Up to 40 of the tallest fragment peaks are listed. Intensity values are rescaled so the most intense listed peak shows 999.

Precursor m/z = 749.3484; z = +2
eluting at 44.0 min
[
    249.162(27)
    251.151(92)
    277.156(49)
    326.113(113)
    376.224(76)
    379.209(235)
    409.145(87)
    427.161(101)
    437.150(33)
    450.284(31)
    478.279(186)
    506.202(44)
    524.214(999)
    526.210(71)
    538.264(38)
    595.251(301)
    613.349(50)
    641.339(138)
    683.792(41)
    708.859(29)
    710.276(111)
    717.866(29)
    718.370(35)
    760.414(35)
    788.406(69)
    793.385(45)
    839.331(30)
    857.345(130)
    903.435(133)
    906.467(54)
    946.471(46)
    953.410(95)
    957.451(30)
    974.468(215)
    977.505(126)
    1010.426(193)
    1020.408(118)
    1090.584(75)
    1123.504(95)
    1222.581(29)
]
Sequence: LHQVYFDAPTC[Trioxidation]R (confidence 85%); or another sequence or form (confidence 15%)
Formula: C65H96N18O21S; Monoisotopic mass: 1496.6718 Da; Intensity explained: 74%; Bonds covered: 9 of 11; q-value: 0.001; Protein's organism: Homo sapiens; Precursor neutral mass: 1496.682 Da
Fragment assignments:
y2: 326.113
y3: 427.161
y4: 524.214
y5: 595.251
y6: 710.276
y7: 857.345
y8: 1020.408
b2: 251.151
b3: 379.209
b4: 478.279
b5: 641.339
b6: 788.406
b7: 903.435
b8: 974.468
y4-H2O: 506.202
y7-H2O: 839.331
y11-H2O^2: 683.792
b8-NH3: 957.451
a4: 450.284
a5: 613.349
a6: 760.414
a8: 946.471
internal-QVYF: 538.264

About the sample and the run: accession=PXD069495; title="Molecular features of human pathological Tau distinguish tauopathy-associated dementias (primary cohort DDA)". Sample: Homo sapiens. The sample: material: cerebral cortex; clinical group: chronic traumatic encephalopathy; extract: sarkosyl-insoluble fraction. Digestion of the proteins employed trypsin. Acquisition was done on timsTOF Pro.